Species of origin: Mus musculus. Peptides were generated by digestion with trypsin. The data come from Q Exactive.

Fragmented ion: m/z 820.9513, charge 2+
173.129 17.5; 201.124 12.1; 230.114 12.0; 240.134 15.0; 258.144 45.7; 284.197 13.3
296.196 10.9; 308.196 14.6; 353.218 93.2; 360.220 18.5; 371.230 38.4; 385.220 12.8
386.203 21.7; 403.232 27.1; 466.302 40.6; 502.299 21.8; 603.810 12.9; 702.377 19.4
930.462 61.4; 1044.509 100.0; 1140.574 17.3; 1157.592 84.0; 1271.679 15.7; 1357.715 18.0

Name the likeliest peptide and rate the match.
LGISILNGGNAEVQQK (0.99)

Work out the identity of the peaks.
173.13  internal IS-CO
201.12  internal IS
258.14  y2-NH3+
284.20  b3+
353.22  b4-H2O+
371.23  b4+
385.22  y3-H2O+
386.20  y3-NH3+
403.23  y3+
466.30  b5-H2O+
502.30  y4+
702.38  y6+
930.46  y9+
1044.51  y10+
1140.57  y11-NH3+
1157.59  y11+
1357.72  y13+

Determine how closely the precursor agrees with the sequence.
The error is -0.8 ppm, given a calculated m/z of 820.9519.

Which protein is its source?
Ryanodine receptor 1 (Ryr1, E9PZQ0), residues 3803 to 3818.